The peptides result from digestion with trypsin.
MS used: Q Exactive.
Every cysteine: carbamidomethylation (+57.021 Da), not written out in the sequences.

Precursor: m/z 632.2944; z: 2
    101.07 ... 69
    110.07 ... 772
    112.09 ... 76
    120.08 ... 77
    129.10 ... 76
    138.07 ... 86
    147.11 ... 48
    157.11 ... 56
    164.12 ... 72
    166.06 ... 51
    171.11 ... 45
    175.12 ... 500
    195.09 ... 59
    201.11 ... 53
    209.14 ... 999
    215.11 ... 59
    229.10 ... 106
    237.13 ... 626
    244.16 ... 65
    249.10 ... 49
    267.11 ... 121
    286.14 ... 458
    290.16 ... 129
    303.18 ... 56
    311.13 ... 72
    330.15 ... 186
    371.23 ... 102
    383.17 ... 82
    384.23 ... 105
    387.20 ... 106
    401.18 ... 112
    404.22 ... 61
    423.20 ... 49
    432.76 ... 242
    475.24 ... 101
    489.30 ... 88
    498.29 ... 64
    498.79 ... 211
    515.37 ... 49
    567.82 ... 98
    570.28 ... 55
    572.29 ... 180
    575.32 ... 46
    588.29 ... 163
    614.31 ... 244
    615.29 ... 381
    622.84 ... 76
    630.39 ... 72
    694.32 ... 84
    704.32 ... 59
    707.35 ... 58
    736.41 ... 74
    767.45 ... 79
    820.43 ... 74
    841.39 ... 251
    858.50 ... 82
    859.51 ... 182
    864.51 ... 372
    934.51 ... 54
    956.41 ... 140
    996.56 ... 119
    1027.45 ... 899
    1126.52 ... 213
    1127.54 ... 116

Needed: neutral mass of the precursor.
Taking the proton mass 1.00728 off the m/z and then multiplying by 2 gives 1262.574 Da.

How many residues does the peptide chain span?
11 residues long.

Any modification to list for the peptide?
No, none.

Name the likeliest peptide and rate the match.
HVADFSAMTER
Certainty: 0.99
Other possibilities: none

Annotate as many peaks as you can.
175.12 y1 | 694.32 y6 | 841.39 y7 | 956.41 y8 | 1027.45 y9 | 1126.52 y10 | 237.13 b2 | 423.20 b4 | 157.11 y1-H2O | 387.20 y3-H2O | 290.16 b3-H2O | 209.14 a2 | 171.11 internal VA | 286.14 internal VAD | 110.07 immonium H | 112.09 immonium R-NH3 | 120.08 immonium F

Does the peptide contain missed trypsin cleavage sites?
None were missed.

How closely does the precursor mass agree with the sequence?
The m/z calculates to 632.2930, so the error is +2.3 ppm.

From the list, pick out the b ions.
b2 and b4.